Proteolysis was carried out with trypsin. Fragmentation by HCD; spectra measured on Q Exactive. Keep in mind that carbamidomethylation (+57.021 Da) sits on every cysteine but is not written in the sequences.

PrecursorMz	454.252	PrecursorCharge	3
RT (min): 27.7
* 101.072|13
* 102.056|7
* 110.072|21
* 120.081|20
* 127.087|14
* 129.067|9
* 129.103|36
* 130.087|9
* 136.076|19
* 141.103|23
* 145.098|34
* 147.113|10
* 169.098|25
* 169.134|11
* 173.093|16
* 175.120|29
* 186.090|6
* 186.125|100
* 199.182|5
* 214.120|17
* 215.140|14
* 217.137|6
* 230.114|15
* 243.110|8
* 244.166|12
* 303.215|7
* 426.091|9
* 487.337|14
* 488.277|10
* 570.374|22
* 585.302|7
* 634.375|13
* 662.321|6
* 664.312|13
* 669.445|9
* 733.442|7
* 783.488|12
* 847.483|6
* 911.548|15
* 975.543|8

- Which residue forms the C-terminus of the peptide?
  R, that is, arginine.

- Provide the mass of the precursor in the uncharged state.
  Take the m/z, subtract 1.00728, multiply what remains by 3, and you get 1359.734 Da.

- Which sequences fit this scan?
  NVTAGANVM[+15.9949]ALKR
Est. probability: 99%
Other candidates: none in contention

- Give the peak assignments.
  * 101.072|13 ?
* 102.056|7 ?
* 110.072|21 ?
* 120.081|20 ?
* 127.087|14 ?
* 129.067|9 ?
* 129.103|36 ?
* 130.087|9 ?
* 136.076|19 ?
* 141.103|23 ?
* 145.098|34 ?
* 147.113|10 ?
* 169.098|25 ?
* 169.134|11 ?
* 173.093|16 ?
* 175.120|29 y1
* 186.090|6 ?
* 186.125|100 a2
* 199.182|5 ?
* 214.120|17 b2
* 215.140|14 ?
* 217.137|6 ?
* 230.114|15 internal TAG
* 243.110|8 internal GAN
* 244.166|12 ?
* 303.215|7 y2
* 426.091|9 ?
* 487.337|14 y4
* 488.277|10 y9^2+
* 570.374|22 y5-CH4SO
* 585.302|7 b12-NH3^2+
* 634.375|13 y5
* 662.321|6 ?
* 664.312|13 ?
* 669.445|9 y6-CH4SO
* 733.442|7 y6
* 783.488|12 y7-CH4SO
* 847.483|6 y7
* 911.548|15 y9-CH4SO
* 975.543|8 y9

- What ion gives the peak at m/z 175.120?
  mz=175.120; ion=y1; description=the last residue (R), charge 1+

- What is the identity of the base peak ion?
  Peak at m/z 186.125, assigned a2: the first 2 residues (NV), charge 1+, minus CO.

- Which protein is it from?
  Chaperonin GroEL (groEL, Q1PXW0, Kuenenia stuttgartiensis), residues 148 to 160; the same sequence is also encoded elsewhere (other genes: 1).